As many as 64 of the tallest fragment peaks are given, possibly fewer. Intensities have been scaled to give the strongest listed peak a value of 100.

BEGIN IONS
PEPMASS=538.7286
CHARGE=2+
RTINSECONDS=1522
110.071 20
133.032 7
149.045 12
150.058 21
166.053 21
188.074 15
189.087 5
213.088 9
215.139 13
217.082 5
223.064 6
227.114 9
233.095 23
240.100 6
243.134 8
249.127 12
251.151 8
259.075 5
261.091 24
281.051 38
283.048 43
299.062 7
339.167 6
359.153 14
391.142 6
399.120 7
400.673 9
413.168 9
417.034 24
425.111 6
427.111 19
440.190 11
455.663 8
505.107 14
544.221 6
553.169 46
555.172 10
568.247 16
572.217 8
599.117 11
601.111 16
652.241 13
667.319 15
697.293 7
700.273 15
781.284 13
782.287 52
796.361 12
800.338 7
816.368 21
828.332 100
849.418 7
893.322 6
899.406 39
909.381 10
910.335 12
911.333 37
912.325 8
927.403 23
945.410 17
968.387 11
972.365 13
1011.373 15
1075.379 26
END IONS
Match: MESSHQQVM - near certain
PTMs: none | Elemental formula: C42H69N13O16S2
Peaks accounted for: 150.06: y1, 249.13: y2, 816.37: y7, 945.41: y8, 261.09: b2, 572.22: b5, 700.27: b6, 828.33: b7, 927.40: b8, 233.10: a2, 544.22: a5, 800.34: a7, 899.41: a8, 440.19: int(SSHQ), 110.07: immonium H

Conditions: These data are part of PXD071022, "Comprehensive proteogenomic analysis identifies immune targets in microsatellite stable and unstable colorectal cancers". The sample material stems from Homo sapiens. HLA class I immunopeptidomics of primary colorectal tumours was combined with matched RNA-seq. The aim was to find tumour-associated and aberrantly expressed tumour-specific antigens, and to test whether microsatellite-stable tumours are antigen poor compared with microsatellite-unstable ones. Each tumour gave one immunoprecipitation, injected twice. Conditions of this sample: material: primary tumor tissue (large intestine); clinical group: colorectal adenocarcinoma; extract: HLA class I peptides (W6/32 immunoprecipitation). No protease was used to prepare these peptides. The peptides were measured on Orbitrap Ascend.